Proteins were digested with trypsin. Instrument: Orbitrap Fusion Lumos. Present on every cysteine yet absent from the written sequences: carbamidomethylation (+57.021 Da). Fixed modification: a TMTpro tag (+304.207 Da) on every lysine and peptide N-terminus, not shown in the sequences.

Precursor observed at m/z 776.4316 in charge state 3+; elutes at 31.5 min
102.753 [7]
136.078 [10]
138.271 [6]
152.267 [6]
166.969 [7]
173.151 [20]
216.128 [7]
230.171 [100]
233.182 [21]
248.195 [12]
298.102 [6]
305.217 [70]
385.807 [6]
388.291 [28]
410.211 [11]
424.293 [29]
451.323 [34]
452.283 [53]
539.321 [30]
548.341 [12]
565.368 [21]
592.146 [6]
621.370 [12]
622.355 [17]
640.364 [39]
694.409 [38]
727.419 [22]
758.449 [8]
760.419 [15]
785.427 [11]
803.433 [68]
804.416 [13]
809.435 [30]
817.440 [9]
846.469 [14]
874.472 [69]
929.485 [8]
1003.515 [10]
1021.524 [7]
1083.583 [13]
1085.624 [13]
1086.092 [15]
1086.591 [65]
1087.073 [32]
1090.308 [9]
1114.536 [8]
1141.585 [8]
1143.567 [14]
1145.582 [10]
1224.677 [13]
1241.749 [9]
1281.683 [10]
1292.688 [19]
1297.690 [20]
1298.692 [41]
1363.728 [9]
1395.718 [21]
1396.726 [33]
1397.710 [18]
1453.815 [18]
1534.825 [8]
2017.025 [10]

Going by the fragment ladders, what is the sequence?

The precursor ion at m/z 776.4316 carries charge 3+, so its neutral mass is 2326.273 Da.

y ladder as read from the C-terminus, with water plus a proton (19.018) as the base:
y1 451.323: +432.305 = K(+304.21)
y2 565.368: +114.045 = N
y3 694.409: +129.041 = E
y4 809.435: +115.026 = D
y5 1241.749: +432.314 = K(+304.21)
y7 1453.815: +212.066 = maybe D + P; order not shown
Interval from the last y ion to the full peptide (MH+): 873.47 = a gap, not read here

b ions in order from the N-terminus, measured from a proton (1.007):
b1 452.283: +451.276 = F with the terminal +304.21
b2 539.321: +87.038 = S
b3 640.364: +101.043 = T
b4 803.433: +163.069 = Y
b5 874.472: +71.039 = A

Together the steps give FSTYA{212.066}KDENK, with each open stretch written as its mass.

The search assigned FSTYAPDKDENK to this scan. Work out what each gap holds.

PD weighs 212.080, for the gap of 212.066.
The whole peptide comes to 2326.263 Da, against 2326.273 measured.

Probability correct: 99%
Matched peaks:
  136.078 immonium Y
  305.217 whole tag
  424.293 a1
  451.323 y1
  452.283 b1
  539.321 b2
  548.341 y2-NH3
  565.368 y2
  621.370 y5^2
  622.355 b3-H2O
  640.364 b3
  694.409 y3
  727.419 y7^2
  760.419 internal PDKD
  785.427 b4-H2O
  803.433 b4
  809.435 y4
  817.440 b9^2
  846.469 a5
  874.472 b5
  929.485 y11-H2O^2
  1003.515 internal PDKDEN
  1241.749 y5
  1453.815 y7